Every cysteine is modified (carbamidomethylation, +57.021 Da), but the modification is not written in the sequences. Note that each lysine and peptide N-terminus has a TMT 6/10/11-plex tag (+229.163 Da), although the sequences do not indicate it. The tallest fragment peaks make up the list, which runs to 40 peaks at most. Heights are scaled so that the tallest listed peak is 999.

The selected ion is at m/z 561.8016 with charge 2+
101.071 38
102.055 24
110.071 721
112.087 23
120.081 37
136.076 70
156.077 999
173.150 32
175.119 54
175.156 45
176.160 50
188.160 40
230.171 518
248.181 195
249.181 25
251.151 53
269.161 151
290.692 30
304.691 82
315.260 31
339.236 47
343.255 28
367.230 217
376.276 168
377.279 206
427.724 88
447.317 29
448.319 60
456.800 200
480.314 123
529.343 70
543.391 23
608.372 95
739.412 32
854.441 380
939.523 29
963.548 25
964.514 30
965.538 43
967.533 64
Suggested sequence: HLQMDIH
Probability: 99%
PTMs: only the fixed ones
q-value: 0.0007
Organism: Bos taurus
Specificity: one end was not made by the enzyme
Residues the ladder does not order: none
Annotated peaks: 156.077 -> y1 | 110.071 -> H immonium | 230.171 -> intact tag | 854.441 -> b5 | 367.230 -> b1 | 269.161 -> y2 | 480.314 -> b2 | 608.372 -> b3 | 427.724 -> b5^2 | 967.533 -> b6 | 251.151 -> y2-18 | 339.236 -> a1 | 101.071 -> Q immonium | 739.412 -> b4

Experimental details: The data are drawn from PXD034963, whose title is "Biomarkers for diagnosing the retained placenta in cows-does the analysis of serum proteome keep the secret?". Organism of origin: Bos taurus. Sample details: material: serum; time: 12-24 h after calving; mixed groups: retained placenta and physiologic puerperium samples plus pooled internal standard. Peptides were produced with trypsin as the protease. The experiment used Q Exactive as its mass spectrometer.